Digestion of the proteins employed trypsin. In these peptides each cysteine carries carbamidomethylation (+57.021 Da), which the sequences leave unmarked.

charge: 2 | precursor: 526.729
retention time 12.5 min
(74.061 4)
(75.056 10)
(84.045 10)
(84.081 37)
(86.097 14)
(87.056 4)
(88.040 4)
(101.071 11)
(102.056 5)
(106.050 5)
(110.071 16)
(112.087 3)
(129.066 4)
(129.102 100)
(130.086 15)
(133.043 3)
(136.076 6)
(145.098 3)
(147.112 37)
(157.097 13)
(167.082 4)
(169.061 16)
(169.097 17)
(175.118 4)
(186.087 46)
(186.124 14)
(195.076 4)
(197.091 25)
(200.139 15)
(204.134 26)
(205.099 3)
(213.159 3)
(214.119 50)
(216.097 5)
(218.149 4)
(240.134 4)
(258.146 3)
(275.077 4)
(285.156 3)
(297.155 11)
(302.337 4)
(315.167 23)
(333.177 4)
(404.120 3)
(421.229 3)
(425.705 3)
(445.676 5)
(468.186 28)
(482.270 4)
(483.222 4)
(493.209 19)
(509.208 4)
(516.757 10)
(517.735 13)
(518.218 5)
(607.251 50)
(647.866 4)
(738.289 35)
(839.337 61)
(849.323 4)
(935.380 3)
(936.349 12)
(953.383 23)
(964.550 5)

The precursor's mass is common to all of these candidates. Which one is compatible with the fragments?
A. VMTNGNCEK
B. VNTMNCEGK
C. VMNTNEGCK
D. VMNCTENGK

Answer: B (VNTMNCEGK). Matched ions (b and y): 3 for A, 11 for B, 4 for C and 4 for D.

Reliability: 0.99
Ions assigned: 74.061 is immonium T | 84.045 is immonium E-H2O | 84.081 is immonium K-NH3 | 87.056 is immonium N | 102.056 is immonium E | 129.102 is y1-H2O | 130.086 is y1-NH3 | 133.043 is immonium C(cam) | 147.112 is y1 | 186.124 is a2 | 197.091 is b2-NH3 | 204.134 is y2 | 214.119 is b2 | 216.097 is internal-NT | 297.155 is b3-H2O | 315.167 is b3 | 333.177 is y3 | 468.186 is y8-H2O++ | 493.209 is y4 | 518.218 is p-NH3++ | 607.251 is y5 | 738.289 is y6 | 839.337 is y7 | 849.323 is b7 | 936.349 is y8-NH3 | 953.383 is y8